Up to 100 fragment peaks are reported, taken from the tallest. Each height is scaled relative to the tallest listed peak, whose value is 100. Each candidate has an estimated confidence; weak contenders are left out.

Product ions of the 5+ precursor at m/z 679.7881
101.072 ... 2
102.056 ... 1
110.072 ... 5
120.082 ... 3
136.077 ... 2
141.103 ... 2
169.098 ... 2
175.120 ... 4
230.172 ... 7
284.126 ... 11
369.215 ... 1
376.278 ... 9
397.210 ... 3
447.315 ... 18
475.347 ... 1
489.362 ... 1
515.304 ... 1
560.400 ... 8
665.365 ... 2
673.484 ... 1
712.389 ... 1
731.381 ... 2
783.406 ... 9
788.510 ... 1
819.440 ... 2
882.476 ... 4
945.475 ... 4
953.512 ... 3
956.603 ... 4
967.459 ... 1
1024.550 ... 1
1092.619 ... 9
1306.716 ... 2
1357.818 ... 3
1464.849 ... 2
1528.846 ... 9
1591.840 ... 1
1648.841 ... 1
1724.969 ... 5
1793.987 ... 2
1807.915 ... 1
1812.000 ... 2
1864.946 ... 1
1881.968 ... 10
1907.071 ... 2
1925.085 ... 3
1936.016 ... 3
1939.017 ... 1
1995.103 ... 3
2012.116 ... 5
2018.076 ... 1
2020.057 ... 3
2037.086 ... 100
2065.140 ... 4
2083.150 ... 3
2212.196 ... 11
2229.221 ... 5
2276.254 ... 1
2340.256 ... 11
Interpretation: [TMT6plex]-DVAMHVAAM[Oxidation]K[TMT6plex]PVSLSAEQVPADLIAK[TMT6plex] (0.99)
Molecular formula: C142[13C]12H259N34[15N]3O43S2 | Calculated mass: 3393.8973 Da | Precursor mass error: +2.0 ppm | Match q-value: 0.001 | Source protein: Elongation factor Ts (tsf, Q0KA17) | Organism: Cupriavidus necator | Neutral mass: 3393.904 Da
Peak labels: 376.28 y1; 447.32 y2; 560.40 y3; 673.48 y4; 788.51 y5; 956.60 y7; 515.30 b3; 783.41 b5; 882.48 b6; 953.51 b7; 1024.55 b8; 1528.85 b10; 1724.97 b12; 1812.00 b13; 1925.09 b14; 2012.12 b15; 2083.15 b16; 2212.20 b17; 2340.26 b18; 1464.85 b10-CH4SO; 1793.99 b13-H2O; 1907.07 b14-H2O; 1995.10 b15-NH3; 2065.14 b16-H2O; 2276.25 b18-CH4SO; 284.13 PAD internal; 397.21 PADL internal; 101.07 immonium Q; 102.06 immonium E; 110.07 immonium H; 230.17 intact tag

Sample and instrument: The biological material was derived from Cupriavidus necator H16. The study examines how Cupriavidus necator H16 responds to nitrogen limitation, which induces PHA bioplastic production. Cells were grown 48 h in minimal gluconate medium with full or limited ammonium. They were compared by expression proteomics and by TMT-labelled thermal proteome profiling of intact cells across a heat gradient. Sample conditions: strain: H16; material: cells. The proteins had been digested by trypsin. MS used: Q Exactive. Fragment peaks have been charge-reduced to 1+ wherever their charge could be determined.